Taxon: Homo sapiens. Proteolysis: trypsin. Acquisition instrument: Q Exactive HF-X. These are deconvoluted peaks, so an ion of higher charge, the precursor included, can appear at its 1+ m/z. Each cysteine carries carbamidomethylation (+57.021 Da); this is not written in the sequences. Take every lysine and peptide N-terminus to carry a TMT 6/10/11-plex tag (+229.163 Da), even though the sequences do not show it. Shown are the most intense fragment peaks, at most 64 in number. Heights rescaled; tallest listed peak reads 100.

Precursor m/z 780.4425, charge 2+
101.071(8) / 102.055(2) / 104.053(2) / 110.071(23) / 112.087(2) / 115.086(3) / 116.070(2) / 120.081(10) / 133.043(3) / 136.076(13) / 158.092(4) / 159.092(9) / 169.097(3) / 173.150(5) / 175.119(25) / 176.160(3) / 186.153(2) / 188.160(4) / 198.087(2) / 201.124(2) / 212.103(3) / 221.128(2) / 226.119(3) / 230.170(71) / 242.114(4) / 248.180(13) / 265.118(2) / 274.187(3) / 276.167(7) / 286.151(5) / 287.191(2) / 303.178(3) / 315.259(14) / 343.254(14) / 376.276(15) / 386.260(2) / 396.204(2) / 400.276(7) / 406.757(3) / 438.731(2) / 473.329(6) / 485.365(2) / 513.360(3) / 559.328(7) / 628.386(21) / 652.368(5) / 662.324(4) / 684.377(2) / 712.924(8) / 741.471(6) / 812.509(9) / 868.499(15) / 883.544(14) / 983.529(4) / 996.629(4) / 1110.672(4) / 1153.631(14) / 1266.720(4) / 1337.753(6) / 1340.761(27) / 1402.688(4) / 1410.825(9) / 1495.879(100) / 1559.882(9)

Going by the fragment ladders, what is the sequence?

The precursor is at m/z 780.4425, its charge is 2+, and its neutral mass is 1558.870 Da.

b ions read from the N-terminal end; the starting point is a proton (1.007):
b1 343.254: +342.247 = L/I with the terminal +229.16
b2 400.276: +57.022 = G
b3 513.360: +113.084 = L/I
b4 628.386: +115.026 = D
b5 741.471: +113.085 = L/I
b6 812.509: +71.038 = A
b7 883.544: +71.035 = A
b8 996.629: +113.085 = L/I
b9 1110.672: +114.043 = N
From the final b ion to the whole peptide (MH+ minus water): 431.20 = residues left unassigned

So far the sequence reads LGLDLAALN[gap 431.20], with masses in place of the unread parts. L stands for leucine or isoleucine, which have the same mass.

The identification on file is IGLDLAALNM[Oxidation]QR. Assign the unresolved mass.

431.20 = M[Oxidation]QR (calculated 431.195)
Total: 1558.870 Da calculated, 1558.870 Da from the precursor.

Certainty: firm, 99%
Peak labels:
  230.170 tag ion
  175.119 y1
  628.386 b4
  868.499 y8-CH4SO
  343.254 b1
  1153.631 y11-CH4SO
  883.544 b7
  315.259 a1
  812.509 b6
  1559.882 p
  101.071 immonium Q
  400.276 b2
  741.471 b5
  286.151 y2-NH3
  158.092 y1-NH3
  996.629 b8
  983.529 y9-CH4SO
  1110.672 b9
  513.360 b3
  303.178 y2
  485.365 a3
  112.087 immonium R-NH3
  104.053 immonium M
  684.377 y6-CH4SO